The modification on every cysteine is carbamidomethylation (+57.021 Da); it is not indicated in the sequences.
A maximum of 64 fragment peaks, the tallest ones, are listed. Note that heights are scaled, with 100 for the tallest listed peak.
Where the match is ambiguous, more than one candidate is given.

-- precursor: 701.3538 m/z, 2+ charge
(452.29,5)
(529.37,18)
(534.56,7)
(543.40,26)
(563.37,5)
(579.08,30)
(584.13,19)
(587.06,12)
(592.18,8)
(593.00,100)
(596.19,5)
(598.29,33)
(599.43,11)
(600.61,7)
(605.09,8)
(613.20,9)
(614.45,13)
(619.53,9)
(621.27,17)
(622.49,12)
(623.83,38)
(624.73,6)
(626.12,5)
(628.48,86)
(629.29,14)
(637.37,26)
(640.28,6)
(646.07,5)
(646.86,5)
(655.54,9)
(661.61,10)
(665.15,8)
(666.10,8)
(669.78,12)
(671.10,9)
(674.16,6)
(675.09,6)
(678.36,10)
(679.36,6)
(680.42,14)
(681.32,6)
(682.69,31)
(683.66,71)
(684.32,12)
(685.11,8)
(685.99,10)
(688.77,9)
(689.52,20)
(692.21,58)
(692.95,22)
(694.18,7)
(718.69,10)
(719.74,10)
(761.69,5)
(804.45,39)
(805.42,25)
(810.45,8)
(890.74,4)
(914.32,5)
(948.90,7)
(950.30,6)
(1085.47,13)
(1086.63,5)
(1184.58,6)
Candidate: GPGHRSPDSGHVAK
How sure: 99%
Modifications: none
Elemental formula: C58H92N22O19
Share of listed intensity explained: 42%
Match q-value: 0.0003
Measured neutral mass: 1400.693 Da
Fragment annotation: b11^2 543.40, b6 592.18, b12^2 593.00, y6 598.29, y6 iso1 599.43, b13^2 628.48, b7 689.52, parent-H2O^2 692.21, b8 804.45, b8 iso1 805.42, y8 810.45, b11 1085.47, b11 iso1 1086.63, b12 1184.58

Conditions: Recorded for this sample: run type: standard; material: synthetic tryptic peptide pool. Precursors were fragmented using CID; instrument: Orbitrap Fusion ETD. Expect fragment mass errors of up to 0.5 m/z. Source: synthetic peptides.